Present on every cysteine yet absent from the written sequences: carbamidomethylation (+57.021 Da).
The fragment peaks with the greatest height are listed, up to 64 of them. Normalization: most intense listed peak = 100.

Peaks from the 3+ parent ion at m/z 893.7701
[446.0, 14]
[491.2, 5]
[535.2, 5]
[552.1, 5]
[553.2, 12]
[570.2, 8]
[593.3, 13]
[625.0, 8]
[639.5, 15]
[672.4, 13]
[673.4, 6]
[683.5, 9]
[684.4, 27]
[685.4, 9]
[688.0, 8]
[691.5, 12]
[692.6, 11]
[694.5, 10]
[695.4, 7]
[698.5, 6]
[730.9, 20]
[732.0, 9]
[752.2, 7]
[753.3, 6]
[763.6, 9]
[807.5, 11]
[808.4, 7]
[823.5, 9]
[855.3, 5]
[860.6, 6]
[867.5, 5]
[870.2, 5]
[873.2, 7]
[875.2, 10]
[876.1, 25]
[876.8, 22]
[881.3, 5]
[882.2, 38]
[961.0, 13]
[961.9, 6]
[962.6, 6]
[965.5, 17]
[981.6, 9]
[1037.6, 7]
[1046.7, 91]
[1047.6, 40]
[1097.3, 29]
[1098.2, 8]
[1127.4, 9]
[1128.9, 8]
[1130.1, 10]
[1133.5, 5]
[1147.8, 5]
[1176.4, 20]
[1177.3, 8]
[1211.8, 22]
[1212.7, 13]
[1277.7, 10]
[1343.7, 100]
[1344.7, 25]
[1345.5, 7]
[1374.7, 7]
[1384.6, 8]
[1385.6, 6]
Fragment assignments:
593.3	y5
694.5	y6
807.5	y7
1277.7	y12
639.5	y12++
860.6	y16++
1046.7	y20++
1097.3	y21++
1147.8	y22++
1176.4	y23++
1211.8	y24++
1037.6	y20-H2O++
570.2	b6-H2O
855.3	b9-H2O
1127.4	b12-H2O
1384.6	b14-H2O
1385.6	b14-H2O isotope
Peptide candidates:
1) QEAGTTPSTSGQEQPSSAQLTPAHLR | 90%
Modifications: none
Calculated monoisotopic mass: 2678.2896 Da
Bond coverage: 10 of 25
Protein match: Small ribosomal subunit protein mS29 (CHLRE_03g176700v5, A0A2K3DXG4)
Location: 42-67
Cleavage: one end was not made by the enzyme

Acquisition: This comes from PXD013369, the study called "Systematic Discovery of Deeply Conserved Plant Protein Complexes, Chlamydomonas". Species of origin: Chlamydomonas reinhardtii. The sample: run type: fraction series; strain: UTEX 2337 (cell wall-less); material: whole cells; extract: nuclear extract (CelLytic PN kit); method: size exclusion fractionation (BioSep-SEC-s4000), Orbitrap Fusion; fraction: 14. Digestion of the proteins employed trypsin. The fragment scans are low resolution (about ±0.5 m/z).